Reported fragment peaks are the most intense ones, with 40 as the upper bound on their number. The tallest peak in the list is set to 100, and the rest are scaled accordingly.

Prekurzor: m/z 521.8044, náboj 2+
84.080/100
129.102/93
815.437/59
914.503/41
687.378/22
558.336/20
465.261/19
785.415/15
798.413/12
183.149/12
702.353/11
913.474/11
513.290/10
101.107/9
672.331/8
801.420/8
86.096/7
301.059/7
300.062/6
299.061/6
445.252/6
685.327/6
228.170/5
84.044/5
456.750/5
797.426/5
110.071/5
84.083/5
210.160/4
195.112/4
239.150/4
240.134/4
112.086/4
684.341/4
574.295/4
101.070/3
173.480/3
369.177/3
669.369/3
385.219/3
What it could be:
1. KVQEGVRNI: 99%
Precursor error: +1.1 ppm; Bonds covered: 4 of 8; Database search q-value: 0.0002; Source protein: Secernin-3 (SCRN3, Q0VDG4); Precursor neutral mass: 1041.594 Da
Marked peaks: 84.080 = imm K-NH3; 815.437 = y7; 914.503 = y8; 687.378 = y6; 558.336 = y5; 798.413 = y7-NH3; 513.290 = parent-NH3++; 101.107 = a1; 86.096 = imm L/I; 228.170 = b2; 84.044 = imm E-H2O; 797.426 = y7-H2O; 210.160 = b2-H2O; 112.086 = imm R-NH3; 101.070 = imm Q; 669.369 = y6-H2O; 385.219 = y3-NH3

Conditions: The sample derives from Homo sapiens. Recorded for this sample: run type: fraction series; strain: SK-N-MC expressing HLA-A*02:01; material: cells; health: Ewing sarcoma; treatment: interferon gamma; dose: 100 IU/mL; time: 24 h; extract: HLA class I peptides (bb7.2 immunoprecipitation); fraction: 1. Proteolytic digestion was not part of the sample preparation. MS2 spectra: HCD, acquired on Orbitrap Fusion.